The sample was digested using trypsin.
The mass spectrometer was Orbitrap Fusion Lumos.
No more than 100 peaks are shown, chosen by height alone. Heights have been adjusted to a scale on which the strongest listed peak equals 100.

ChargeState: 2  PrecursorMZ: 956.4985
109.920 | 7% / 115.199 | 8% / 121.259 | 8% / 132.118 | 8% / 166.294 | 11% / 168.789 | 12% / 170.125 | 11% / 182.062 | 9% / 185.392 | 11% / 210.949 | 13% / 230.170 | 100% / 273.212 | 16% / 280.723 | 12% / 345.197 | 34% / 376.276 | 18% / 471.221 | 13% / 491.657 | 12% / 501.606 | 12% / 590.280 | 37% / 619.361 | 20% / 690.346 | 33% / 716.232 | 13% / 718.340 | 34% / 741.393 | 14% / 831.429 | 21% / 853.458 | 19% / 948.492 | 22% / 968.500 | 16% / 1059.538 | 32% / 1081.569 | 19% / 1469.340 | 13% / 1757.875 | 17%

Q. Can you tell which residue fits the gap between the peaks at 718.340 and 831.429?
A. Peak-to-peak difference 113.089; matches leucine or isoleucine (L/I), residue mass 113.084.

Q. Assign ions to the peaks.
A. 230.170 (intact tag), 590.280 (b3), 718.340 (b4), 345.197 (b1), 690.346 (a4), 1059.538 (b7), 831.429 (b5), 619.361 (y3), 1081.569 (y7), 853.458 (y5), 376.276 (y1), 968.500 (y6)

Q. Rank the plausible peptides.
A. (+229.16)-DMNQILDAYENK(+229.16)
Confidence: 99%
Alternatives: none found